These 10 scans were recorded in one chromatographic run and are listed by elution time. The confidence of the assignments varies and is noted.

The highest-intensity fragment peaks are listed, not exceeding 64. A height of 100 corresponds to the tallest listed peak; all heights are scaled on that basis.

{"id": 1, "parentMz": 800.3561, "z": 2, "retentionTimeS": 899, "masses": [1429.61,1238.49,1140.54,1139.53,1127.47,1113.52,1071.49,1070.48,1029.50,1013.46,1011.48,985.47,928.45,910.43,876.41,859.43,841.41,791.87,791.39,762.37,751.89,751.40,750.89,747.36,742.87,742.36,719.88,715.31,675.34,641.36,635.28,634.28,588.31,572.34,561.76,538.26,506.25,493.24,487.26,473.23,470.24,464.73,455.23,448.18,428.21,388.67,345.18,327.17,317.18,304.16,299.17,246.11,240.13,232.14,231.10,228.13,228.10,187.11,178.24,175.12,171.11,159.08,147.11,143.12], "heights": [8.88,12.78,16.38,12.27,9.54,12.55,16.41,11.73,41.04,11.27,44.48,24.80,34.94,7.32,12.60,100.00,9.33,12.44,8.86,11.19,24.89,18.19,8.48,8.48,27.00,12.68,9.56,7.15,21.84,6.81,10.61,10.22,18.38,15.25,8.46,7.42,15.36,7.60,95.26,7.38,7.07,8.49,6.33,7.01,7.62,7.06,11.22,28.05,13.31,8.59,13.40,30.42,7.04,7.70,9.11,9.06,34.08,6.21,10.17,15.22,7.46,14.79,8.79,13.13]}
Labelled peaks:
  175.12 y1 +R
  232.14 y2 +G
  487.26 y5 +PGT
  588.31 y6 +T
  675.34 y7 +S
  762.37 y8 +S
  859.43 y9 +P
  1127.47 y11 +TS(ph)
  159.08 b2 +TG
  246.11 b3 +S
  345.18 b4 +V
  473.23 b5 +Q
  470.24 y5-NH3
  841.41 y9-H2O
  928.45 y10-H3PO4
  464.73 y10-H3PO4++
  1029.50 y11-H3PO4
  1238.49 y12-NH3
  228.10 b3-H2O
  327.17 b4-H2O
  455.23 b5-H2O
  317.18 a4
  187.11 int(SV)
  228.13 int(VQ)
Top hit: TGSVQTS(ph)PSSTPGTGR
Conf.: 99%
Close rivals: none
Calculated mass: 1598.6937 Da
Intensity explained: 53%
Species: Mus musculus

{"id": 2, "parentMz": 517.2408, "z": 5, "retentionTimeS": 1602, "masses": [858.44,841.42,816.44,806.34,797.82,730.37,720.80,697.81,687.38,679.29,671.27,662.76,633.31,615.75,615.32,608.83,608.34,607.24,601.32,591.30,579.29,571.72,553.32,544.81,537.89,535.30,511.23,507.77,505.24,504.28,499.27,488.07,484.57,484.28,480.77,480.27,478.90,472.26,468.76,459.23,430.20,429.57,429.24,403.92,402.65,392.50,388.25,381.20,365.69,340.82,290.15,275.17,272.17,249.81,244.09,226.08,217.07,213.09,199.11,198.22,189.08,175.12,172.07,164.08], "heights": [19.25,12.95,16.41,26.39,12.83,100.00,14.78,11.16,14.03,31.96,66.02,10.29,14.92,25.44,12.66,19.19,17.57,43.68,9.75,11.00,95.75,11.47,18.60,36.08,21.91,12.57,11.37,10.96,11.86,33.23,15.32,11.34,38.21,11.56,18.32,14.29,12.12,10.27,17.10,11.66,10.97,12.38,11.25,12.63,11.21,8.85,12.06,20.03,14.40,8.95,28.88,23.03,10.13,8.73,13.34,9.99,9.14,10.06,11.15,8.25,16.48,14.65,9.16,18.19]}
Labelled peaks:
  175.12 y1 +R
  504.28 y4 +EIS
  633.31 y5 +E
  730.37 y6 +P
  365.69 y6++
  858.44 y7 +Q
  571.72 b11++
  607.24 b12++ +A
  671.27 b13++ +Q
  720.80 b14++ +V
  806.34 b16++ +NG
  537.89 b16+++
  841.42 y7-NH3
  662.76 b13-NH3++
  797.82 b16-NH3++
  244.09 int(DGA)
Top hit: DNHHQGSHGDGAQVNGIQPEEISR
Conf.: 90%
Close rivals: none
Calculated mass: 2581.1654 Da
Intensity explained: 35%
Species: Mus musculus

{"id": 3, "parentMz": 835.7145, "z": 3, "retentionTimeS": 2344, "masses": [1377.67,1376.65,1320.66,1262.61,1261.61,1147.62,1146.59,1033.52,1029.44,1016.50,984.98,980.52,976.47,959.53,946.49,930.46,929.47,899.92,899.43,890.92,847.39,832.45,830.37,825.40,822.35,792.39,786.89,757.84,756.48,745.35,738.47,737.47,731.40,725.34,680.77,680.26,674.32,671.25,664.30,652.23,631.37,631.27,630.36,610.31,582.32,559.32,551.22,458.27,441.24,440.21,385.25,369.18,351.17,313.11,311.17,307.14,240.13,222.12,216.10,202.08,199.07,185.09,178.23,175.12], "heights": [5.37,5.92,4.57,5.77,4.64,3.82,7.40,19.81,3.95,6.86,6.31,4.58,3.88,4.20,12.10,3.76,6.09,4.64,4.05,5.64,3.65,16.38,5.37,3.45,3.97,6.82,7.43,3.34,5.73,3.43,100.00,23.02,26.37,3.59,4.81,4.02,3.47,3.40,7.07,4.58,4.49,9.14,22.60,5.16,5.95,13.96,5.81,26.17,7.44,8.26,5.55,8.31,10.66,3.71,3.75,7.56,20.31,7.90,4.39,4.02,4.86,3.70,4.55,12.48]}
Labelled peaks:
  175.12 y1 +R
  458.27 y4 +PSV
  559.32 y5 +T
  630.36 y6 +A
  731.40 y7 +T
  832.45 y8 +T
  946.49 y9 +N
  1033.52 y10 +S
  1376.65 y13 +DDL
  240.13 b2 +(pyro)-QK
  369.18 b3 +E
  185.09 b3++
  440.21 b4 +A
  610.31 b6 +GL
  680.26 b12++
  441.24 y4-NH3
  929.47 y9-NH3
  1016.50 y10-NH3
  222.12 b2-H2O
  351.17 b3-H2O
  631.27 b12-H3PO4++
  671.25 b12-H2O++
  582.32 a6
  202.08 int(SN)
  216.10 int(SQ)
  680.77 b12++ M+1
Top hit: (pyro)-QKEAGLSQS(ph)HDDLSNTTATPSVR
Conf.: 75%
Close rivals: (pyro)-QKEAGLS(ph)QSHDDLSNTTATPSVR (prob. 25%)

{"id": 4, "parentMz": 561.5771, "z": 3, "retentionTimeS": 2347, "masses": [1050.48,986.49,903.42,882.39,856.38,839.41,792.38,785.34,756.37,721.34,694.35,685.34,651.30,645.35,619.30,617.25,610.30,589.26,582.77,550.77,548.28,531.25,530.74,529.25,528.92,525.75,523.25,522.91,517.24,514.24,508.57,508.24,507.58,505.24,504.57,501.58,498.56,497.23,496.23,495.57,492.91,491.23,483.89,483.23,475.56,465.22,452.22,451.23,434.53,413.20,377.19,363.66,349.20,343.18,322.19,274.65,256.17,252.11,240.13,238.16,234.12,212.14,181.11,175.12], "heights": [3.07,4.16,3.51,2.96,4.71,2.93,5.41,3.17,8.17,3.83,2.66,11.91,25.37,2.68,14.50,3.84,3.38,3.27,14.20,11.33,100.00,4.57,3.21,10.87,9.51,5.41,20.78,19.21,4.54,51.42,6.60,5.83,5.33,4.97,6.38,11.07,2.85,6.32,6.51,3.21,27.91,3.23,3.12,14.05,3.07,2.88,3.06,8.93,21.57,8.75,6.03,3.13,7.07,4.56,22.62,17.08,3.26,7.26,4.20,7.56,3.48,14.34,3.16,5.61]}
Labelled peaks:
  175.12 y1 +R
  322.19 y2 +F
  451.23 y3 +E
  548.28 y4 +P
  274.65 y4++
  685.34 y5 +H
  343.18 y5++
  756.37 y6 +A
  903.42 y7 +M(ox)
  1050.48 y8 +F
  525.75 y8++
  582.77 y9++ +N
  651.30 y10++ +H
  434.53 y10+++
  531.25 y4-NH3
  986.49 y8-CH4SO
  550.77 y9-CH4SO++
  619.30 y10-CH4SO++
  528.92 parent-H3PO4+++
  529.25 parent-H3PO4+++ M+1
Top hit: T(ph)SIHNFM(ox)AHPEFR
Conf.: 50%
Close rivals: TS(ph)IHNFM(ox)AHPEFR (prob. 45%)
Species: Mus musculus

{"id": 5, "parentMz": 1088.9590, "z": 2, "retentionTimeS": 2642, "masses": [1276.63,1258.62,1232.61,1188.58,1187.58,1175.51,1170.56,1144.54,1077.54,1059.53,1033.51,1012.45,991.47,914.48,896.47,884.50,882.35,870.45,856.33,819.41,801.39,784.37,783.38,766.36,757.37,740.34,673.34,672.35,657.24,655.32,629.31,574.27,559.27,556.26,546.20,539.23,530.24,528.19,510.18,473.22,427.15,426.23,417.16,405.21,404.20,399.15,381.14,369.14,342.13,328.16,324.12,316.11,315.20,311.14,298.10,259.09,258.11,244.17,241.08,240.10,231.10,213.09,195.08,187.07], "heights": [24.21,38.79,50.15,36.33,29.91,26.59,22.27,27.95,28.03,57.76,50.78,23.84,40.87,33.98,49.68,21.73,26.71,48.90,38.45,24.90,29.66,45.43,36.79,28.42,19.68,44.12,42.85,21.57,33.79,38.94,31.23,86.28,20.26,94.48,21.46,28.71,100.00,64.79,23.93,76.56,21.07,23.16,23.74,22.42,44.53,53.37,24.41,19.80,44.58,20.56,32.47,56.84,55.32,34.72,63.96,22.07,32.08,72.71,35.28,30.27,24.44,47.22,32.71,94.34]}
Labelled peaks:
  244.17 y2 +PK
  404.20 y3 +C(cam)
  1012.45 y8
  1175.51 y9 +Y
  231.10 b2 +ET
  417.16 b4 +EG
  546.20 b5 +E
  473.22 y4-H3PO4
  574.27 y5-H3PO4
  673.34 y6-H3PO4
  801.39 y7-H3PO4
  882.35 y7-NH3
  914.48 y8-H3PO4
  1077.54 y9-H3PO4
  1276.63 y11-H3PO4
  213.09 b2-H2O
  342.13 b3-H2O
  399.15 b4-H2O
  528.19 b5-H2O
  657.24 b6-H2O
  856.33 b8-H2O
  298.10 int(EGE-H2O)
  316.11 int(EGE)
  328.16 int(QAQ)
  405.21 int(QYL)
Top hit: ETEGEEQAQYLQVTS(ph)C(cam)PK
Conf.: 95%
Close rivals: none
Calculated mass: 2175.9031 Da
Intensity explained: 41%
Species: Mus musculus

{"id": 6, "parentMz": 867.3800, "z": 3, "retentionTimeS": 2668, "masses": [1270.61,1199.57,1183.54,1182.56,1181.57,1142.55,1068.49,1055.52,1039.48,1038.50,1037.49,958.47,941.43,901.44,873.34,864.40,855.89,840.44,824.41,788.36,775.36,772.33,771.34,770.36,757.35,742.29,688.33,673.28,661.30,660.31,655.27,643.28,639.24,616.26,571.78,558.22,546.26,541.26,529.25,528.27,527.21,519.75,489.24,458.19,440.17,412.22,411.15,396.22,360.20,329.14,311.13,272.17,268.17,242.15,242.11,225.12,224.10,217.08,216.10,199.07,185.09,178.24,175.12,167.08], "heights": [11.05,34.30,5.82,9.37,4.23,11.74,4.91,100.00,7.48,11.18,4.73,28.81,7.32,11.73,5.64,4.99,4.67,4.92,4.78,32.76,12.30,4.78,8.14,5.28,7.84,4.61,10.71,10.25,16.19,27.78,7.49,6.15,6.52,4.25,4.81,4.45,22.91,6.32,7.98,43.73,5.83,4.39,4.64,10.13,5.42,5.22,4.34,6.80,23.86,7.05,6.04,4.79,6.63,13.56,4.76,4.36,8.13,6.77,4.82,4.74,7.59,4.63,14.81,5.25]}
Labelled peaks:
  175.12 y1 +R
  360.20 y3 +GQ
  489.24 y4 +E
  546.26 y5 +G
  660.31 y6 +N
  788.36 y7 +Q
  901.44 y8 +L
  958.47 y9 +G
  1055.52 y10 +P
  528.27 y10++
  1142.55 y11 +S
  571.78 y11++
  1199.57 y12 +G
  1270.61 y13 +A
  864.40 y18++
  242.15 b2 +LQ
  639.24 b5 +S(ph)TE
  873.34 b7 +FS
  643.28 y6-NH3
  770.36 y7-H2O
  771.34 y7-NH3
  1038.50 y10-NH3
  519.75 y10-NH3++
  1181.57 y12-H2O
  1182.56 y12-NH3
  855.89 y18-NH3++
  225.12 b2-NH3
  412.22 b4-H3PO4
  541.26 b5-H3PO4
  688.33 b6-H3PO4
  775.36 b7-H3PO4
  167.08 int(SP-H2O)
  185.09 int(SP)
  199.07 int(SE-H2O)
  216.10 int(AGS)
  217.08 int(SE)
  224.10 int(PSG-H2O)
  242.11 int(PSG)
  268.17 int(PGL)
  329.14 int(SPSG)
  396.22 int(PGLQ)
  458.19 int(PSGSE)
Top hit: LQS(ph)TEFSPSGSEAGSPGLQNGEGQR
Conf.: 60%
Close rivals: LQST(ph)EFSPSGSEAGSPGLQNGEGQR (prob. 20%); LQSTEFS(ph)PSGSEAGSPGLQNGEGQR (prob. 20%)
Species: Mus musculus

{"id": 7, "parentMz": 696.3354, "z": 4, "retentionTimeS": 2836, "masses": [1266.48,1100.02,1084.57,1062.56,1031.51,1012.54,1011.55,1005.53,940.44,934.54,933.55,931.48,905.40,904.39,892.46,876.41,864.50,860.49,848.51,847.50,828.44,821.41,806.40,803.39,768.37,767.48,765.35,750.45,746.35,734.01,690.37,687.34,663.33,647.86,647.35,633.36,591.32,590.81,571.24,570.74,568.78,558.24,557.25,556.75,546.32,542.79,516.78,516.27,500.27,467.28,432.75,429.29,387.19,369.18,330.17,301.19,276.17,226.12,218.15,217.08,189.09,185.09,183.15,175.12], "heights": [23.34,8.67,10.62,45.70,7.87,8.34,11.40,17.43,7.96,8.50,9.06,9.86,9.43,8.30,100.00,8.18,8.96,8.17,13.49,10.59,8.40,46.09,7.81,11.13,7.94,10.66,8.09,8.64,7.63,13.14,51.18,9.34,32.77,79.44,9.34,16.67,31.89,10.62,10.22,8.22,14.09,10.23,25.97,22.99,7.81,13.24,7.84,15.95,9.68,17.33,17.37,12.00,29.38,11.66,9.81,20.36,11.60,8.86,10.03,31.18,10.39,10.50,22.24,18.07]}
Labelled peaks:
  301.19 y3 +PGK
  429.29 y4 +K
  767.48 y7 +PIQ
  1031.51 y9 +PS(ph)
  516.27 y9++
  276.17 b2 +KF
  876.41 b17++
  750.45 y7-NH3
  933.55 y9-H3PO4
  467.28 y9-H3PO4++
  768.37 y15-H3PO4++
  1100.02 y22-H3PO4++
Top hit: KFPIPGHSGDLGDGEEDPS(ph)PIQKPGK
Conf.: 90%
Close rivals: none
Calculated mass: 2781.3011 Da
Intensity explained: 13%
Species: Mus musculus
Apparently also in the isolation window: SEIGIAMGSGTAVAK, charge 2, m/z 696.36; its peaks: b2 217.08, y2 218.15, b3 330.17, b4 387.19, b5 500.27, y6 546.32, y7 633.36, y8 690.37, y9 821.41, y10 892.46, y11 1005.53, y12 1062.56

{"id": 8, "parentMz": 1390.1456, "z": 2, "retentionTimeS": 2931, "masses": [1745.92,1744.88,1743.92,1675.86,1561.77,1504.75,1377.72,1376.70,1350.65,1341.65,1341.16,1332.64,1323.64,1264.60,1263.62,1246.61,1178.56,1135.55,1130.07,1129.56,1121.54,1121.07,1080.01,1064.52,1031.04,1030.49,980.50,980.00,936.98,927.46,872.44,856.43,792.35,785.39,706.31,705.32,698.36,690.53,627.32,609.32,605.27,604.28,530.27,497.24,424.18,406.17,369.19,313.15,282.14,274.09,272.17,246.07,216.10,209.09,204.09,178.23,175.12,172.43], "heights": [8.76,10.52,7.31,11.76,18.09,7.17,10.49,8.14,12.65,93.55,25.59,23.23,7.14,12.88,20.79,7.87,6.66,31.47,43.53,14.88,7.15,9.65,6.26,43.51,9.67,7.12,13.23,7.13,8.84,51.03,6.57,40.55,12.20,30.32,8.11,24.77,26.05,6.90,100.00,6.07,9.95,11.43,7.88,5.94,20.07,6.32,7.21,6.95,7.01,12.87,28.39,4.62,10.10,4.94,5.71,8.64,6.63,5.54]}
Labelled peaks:
  175.12 y1 +R
  272.17 y2 +P
  530.27 y5 +GSN
  627.32 y6 +P
  698.36 y7 +A
  785.39 y8 +S
  856.43 y9 +A
  927.46 y10 +A
  1064.52 y11 +H
  1135.55 y12 +A
  1263.62 y13 +Q
  1376.70 y14 +L
  1504.75 y15 +Q
  1561.77 y16 +G
  1178.56 y23++
  209.09 b2 +(pyro)-QP
  424.18 b4 +SQ
  369.19 y3-NH3
  609.32 y6-H2O
  1744.88 y18-NH3
  980.00 y20-H3PO4++
  1129.56 y23-H3PO4++
  406.17 b4-H2O
  604.28 b6-H2O
  705.32 b7-H2O
  792.35 b8-H3PO4
  1341.16 parent-H3PO4++
  216.10 int(SQ)
  313.15 int(PSQ)
  980.50 y20-H3PO4++ M+1
Top hit: (pyro)-QPSQPTTS(ph)QSLGQLQAHAASAPGSNPR
Conf.: 55%
Close rivals: (pyro)-QPSQPTTSQS(ph)LGQLQAHAASAPGSNPR (prob. 35%)

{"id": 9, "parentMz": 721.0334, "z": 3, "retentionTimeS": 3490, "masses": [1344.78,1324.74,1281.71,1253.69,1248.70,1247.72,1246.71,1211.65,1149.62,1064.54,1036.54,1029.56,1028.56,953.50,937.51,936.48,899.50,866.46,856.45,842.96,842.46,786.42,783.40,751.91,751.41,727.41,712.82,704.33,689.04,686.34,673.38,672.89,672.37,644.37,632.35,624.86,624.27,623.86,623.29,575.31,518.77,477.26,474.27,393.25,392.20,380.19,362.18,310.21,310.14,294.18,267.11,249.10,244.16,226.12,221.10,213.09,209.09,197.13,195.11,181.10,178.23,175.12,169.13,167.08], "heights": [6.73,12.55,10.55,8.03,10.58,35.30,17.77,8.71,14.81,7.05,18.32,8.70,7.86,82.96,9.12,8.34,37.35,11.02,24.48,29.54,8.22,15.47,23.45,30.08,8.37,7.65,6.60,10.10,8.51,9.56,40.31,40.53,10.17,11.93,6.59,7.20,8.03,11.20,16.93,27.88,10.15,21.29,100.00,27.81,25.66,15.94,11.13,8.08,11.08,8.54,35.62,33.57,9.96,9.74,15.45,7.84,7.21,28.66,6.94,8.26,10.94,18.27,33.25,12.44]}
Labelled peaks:
  175.12 y1 +R
  474.27 y4 +PTT
  686.34 y6 +PD
  783.40 y7 +P
  392.20 y7++
  751.41 y14++
  267.11 b2 +EH
  380.19 b3 +L
  842.46 y16-H3PO4++
  249.10 b2-H2O
  362.18 b3-H2O
  310.14 int(PPD)
Top hit: EHLLS(ph)PPRSPALPPDPTTR
Conf.: 80%
Close rivals: EHLLSPPRS(ph)PALPPDPTTR (prob. 10%)
Species: Mus musculus

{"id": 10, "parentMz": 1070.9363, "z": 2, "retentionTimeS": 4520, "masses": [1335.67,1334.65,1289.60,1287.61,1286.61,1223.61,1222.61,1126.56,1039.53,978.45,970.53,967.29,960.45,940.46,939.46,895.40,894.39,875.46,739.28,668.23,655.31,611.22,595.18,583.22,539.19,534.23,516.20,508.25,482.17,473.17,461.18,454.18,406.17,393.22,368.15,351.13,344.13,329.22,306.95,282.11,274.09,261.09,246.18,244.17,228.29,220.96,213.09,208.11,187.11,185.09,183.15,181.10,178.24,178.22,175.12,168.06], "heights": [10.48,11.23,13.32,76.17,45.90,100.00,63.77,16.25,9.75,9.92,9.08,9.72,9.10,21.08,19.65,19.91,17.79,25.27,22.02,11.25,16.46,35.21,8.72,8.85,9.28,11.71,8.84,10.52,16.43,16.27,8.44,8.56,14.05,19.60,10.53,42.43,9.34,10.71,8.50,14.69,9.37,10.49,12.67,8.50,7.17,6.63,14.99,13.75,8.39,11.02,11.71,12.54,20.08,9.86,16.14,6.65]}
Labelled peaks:
  246.18 y2 +VK
  393.22 y3 +M(ox)
  508.25 y4 +D
  655.31 y5 +F
  939.46 y9
  1286.61 y12 +PSY
  595.18 b6
  329.22 y3-CH4SO
  1222.61 y12-CH4SO
  940.46 y9 M+1
Top hit: GASS(ph)PDMEPSYGGGLFDM(ox)VK
Conf.: 75%
Close rivals: GAS(ph)SPDMEPSYGGGLFDM(ox)VK (prob. 15%)
Species: Mus musculus

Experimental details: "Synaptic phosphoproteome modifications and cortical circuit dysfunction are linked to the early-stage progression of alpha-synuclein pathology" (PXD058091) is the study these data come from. Species of origin: Mus musculus. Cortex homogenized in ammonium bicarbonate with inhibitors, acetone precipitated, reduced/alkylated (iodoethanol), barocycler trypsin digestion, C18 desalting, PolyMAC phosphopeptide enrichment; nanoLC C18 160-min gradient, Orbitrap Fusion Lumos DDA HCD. Sample conditions: strain: C57; material: sensorimotor cortex homogenate; treatment: alpha-synuclein preformed fibrils; time: 3 months post-injection; extract: phosphopeptide enrichment (PolyMAC). For digestion, trypsin was used. Instrument and fragmentation method: Orbitrap Fusion Lumos, HCD.